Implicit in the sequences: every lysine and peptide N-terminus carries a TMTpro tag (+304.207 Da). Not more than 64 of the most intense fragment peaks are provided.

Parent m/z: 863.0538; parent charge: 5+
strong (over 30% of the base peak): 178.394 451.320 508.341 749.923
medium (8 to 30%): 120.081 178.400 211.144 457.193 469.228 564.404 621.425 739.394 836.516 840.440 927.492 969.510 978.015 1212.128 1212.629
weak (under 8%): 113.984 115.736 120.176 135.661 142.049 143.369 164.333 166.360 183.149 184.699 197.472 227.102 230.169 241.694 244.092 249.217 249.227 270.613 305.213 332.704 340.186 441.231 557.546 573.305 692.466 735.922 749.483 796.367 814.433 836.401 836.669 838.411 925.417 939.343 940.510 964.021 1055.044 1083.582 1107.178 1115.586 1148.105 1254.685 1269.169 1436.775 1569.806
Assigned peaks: 451.320 is y1; 508.341 is y2; 621.425 is y3; 692.466 is y4; 749.483 is y5; 836.516 is y6; 739.394 is b4; 840.440 is b5; 749.923 is b8++; 927.492 is b11++; 978.015 is b12++; 1212.128 is b16++; 969.510 is b12-NH3++; 183.149 is int PL-CO; 211.144 is int PL; 227.102 is int PE; 244.092 is int QD; 340.186 is int PLE; 441.231 is int ETPL; 457.193 is int PEET; 469.228 is int PLEE; 120.081 is imm. F; 305.213 is intact tag; 1212.629 is b16++ isotope
Likeliest peptide: EFGTTPEKPEETPLEELAETFQDTFSGALGK
Confidence: fairly confident, 90%
Modified residues: only the fixed ones
Chemical formula: C175[13C]21H303N37[15N]6O64
Error: +0.5 ppm
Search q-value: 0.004
Protein: Fatty acid synthase subunit alpha (FAS2, P19097)
Protein positions: 193-223
Species: Saccharomyces cerevisiae
Order not shown by the fragments: E1-T4, P6-K8, P9-E11, P13-E16, L17-F25

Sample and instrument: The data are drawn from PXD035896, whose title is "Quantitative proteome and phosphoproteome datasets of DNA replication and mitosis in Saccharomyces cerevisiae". In terms of species, the sample is from Saccharomyces cerevisiae. Sample conditions: strain: W303; material: cells; genotype: wild type; medium: YEPD (yeast extract, peptone, glucose); method: TMT isobaric labelling. Proteolytic enzyme: trypsin. Which fragmentation method? HCD.